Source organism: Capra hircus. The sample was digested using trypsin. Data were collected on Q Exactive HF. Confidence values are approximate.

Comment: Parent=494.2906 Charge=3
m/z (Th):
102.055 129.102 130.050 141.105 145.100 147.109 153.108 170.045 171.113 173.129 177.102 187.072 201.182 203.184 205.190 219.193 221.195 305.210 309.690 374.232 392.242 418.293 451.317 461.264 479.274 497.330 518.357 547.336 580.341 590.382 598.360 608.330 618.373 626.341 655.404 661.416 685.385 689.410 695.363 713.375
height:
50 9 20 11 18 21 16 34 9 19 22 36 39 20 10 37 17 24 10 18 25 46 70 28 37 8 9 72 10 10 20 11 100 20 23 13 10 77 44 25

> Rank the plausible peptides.
(+304.21)-SSFSLGFK(+304.21)
Reliability: firm, 99%

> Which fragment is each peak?
y1 = 451.317, y3 = 655.404, b1 = 392.242, b2 = 479.274, b3 = 626.341, b4 = 713.375, b2-H2O = 461.264, b3-H2O = 608.330, b4-H2O = 695.363, tag ion = 305.210

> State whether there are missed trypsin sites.
No.

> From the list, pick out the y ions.
y1 and y3.